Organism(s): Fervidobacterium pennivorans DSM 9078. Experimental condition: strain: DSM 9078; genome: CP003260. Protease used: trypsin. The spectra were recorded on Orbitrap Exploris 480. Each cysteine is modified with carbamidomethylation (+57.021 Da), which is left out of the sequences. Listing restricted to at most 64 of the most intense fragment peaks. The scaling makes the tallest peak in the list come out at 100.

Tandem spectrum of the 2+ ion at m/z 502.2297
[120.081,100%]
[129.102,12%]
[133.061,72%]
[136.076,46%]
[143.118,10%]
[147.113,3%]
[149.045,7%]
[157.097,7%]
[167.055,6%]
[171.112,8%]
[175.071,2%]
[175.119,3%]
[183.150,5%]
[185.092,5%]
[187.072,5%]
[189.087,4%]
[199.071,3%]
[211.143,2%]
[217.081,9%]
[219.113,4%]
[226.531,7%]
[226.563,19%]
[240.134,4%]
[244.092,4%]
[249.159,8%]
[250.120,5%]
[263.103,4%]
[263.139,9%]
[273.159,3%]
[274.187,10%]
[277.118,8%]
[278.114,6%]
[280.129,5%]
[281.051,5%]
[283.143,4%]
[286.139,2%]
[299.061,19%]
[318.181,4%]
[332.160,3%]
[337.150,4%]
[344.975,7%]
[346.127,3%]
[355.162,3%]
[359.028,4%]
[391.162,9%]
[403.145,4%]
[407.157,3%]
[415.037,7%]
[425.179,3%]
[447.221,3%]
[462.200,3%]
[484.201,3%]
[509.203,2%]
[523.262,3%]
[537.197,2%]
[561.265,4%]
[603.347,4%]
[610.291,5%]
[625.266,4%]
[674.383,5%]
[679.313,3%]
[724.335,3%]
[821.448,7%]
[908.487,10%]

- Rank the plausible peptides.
    VAFENYFN: 0.98

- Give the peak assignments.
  {"120.081": "imm(F)", "133.061": "y1", "136.076": "imm(Y)", "143.118": "a2", "391.162": "FEN internal", "277.118": "FE internal", "171.112": "b2", "278.114": "NY internal", "250.120": "NY-CO internal", "280.129": "y2", "561.265": "b5", "244.092": "EN internal", "318.181": "b3", "263.103": "y2-NH3", "219.113": "AF internal", "462.200": "AFEN internal", "425.179": "y3-H2O", "724.335": "b6", "407.157": "ENY internal", "447.221": "b4"}